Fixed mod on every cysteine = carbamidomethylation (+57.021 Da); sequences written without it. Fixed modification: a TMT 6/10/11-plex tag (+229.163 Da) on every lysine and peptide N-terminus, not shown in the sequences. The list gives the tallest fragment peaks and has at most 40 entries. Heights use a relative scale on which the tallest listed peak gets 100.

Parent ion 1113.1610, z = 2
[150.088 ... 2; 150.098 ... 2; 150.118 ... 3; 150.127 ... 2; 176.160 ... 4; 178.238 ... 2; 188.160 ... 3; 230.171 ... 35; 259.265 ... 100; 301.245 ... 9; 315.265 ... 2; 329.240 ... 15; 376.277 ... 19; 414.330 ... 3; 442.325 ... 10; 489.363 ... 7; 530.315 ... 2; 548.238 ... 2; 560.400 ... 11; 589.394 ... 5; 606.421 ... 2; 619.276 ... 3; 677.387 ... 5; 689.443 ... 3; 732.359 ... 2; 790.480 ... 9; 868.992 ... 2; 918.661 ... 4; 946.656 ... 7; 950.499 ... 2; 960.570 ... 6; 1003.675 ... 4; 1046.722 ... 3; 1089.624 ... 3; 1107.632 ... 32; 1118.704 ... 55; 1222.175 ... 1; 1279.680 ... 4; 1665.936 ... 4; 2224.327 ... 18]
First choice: VIFKGDPGYTEAIK
Conf.: 99%
Molecular formula: C96[13C]12H172N19[15N]3O27 | Theoretical neutral mass: 2224.3076 Da | Backbone bonds with an ion: 10 of 13 | Protein: Uncharacterized FAD-linked oxidoreductase YvdP (yvdP, O06997) | Position in protein: 10-23 | Species: Bacillus subtilis | Observed mass: 2224.307 Da
Ions assigned:
230.171: cleaved tag
301.245: a1
329.240: b1
376.277: y1
414.330: a2
442.325: b2
489.363: y2
530.315: int(KGD)
548.238: int(PGYTE)
560.400: y3
589.394: b3
619.276: int(PGYTEA)
677.387: int(FKGD)
689.443: y4
868.992: b12(2+)
918.661: a4
946.656: b4
1003.675: b5
1089.624: y8-H2O
1107.632: y8
1118.704: b6
1279.680: y10
1665.936: b11

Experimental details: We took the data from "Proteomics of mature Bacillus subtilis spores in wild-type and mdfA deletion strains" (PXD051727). This sample is of Bacillus subtilis PY79 origin. Sample conditions: strain: PY79; material: mature spores; extract: high pH reversed-phase peptide fraction; fraction: 6. Digestion enzyme: trypsin. The experiment used Orbitrap Fusion as its mass spectrometer.